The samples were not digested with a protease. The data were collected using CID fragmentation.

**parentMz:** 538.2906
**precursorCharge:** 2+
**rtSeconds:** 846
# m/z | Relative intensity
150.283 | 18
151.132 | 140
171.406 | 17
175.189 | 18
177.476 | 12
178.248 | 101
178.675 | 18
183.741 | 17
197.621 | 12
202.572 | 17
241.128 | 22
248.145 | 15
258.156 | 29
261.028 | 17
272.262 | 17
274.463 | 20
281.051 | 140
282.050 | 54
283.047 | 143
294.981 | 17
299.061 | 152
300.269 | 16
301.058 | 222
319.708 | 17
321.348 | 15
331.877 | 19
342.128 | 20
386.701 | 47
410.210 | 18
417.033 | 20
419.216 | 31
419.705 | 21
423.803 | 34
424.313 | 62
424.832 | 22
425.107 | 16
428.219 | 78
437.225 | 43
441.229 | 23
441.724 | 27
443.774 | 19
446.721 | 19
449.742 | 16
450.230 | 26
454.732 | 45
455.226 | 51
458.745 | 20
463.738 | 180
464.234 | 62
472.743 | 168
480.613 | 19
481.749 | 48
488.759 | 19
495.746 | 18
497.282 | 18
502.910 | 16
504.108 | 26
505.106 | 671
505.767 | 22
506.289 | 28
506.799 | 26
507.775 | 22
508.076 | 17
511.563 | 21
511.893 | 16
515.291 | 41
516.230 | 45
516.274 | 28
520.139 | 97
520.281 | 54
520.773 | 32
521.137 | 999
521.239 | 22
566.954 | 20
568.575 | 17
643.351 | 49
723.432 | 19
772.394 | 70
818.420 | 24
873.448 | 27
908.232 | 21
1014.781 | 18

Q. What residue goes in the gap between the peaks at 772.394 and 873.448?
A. The peaks are 101.054 apart, matching threonine (T) with residue mass 101.048.

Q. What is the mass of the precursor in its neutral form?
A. 1074.567 Da, obtained as 2 × (m/z − 1.00728).

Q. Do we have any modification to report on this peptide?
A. Nope.

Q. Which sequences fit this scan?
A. TRKEQETAL - 0.99

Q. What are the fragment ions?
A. {"y7": 818.420, "b2": 258.156, "b4": 515.291, "b5": 643.351, "b6": 772.394, "b6++": 386.701, "b7": 873.448, "b7++": 437.225, "b8++": 472.743, "b2-NH3": 241.128, "b4-H2O": 497.282, "b7-H2O++": 428.219, "b8-H2O++": 463.738, "b8-NH3++": 464.234}

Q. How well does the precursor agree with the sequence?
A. The computed m/z is 538.2907; the error is therefore -0.3 ppm.